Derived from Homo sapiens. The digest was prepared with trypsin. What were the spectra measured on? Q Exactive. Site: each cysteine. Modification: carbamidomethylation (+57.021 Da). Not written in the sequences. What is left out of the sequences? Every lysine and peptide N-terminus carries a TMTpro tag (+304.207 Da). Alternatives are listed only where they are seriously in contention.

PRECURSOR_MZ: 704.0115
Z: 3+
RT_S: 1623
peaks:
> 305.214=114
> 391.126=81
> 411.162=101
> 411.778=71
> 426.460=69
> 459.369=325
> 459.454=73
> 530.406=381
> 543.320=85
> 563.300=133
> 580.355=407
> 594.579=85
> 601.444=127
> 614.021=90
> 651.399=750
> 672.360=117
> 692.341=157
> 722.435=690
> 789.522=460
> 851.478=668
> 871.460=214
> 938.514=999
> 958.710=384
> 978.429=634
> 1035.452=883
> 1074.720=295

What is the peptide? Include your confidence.
* EEEGGGDGHSEAAEK - very high

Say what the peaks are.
{"305.21": "cleaved tag", "411.16": "internal GHSE", "563.30": "b2", "651.40": "y3", "692.34": "b3", "722.44": "y4", "851.48": "y5", "938.51": "y6", "978.43": "b7", "1035.45": "b8"}

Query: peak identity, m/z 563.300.
The peak at m/z 563.300 is assigned to b2, which represents the first 2 residues (EE), charge 1+.

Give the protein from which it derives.
TELO2-interacting protein 2 (TTI2, Q6NXR4), residues 98 to 112.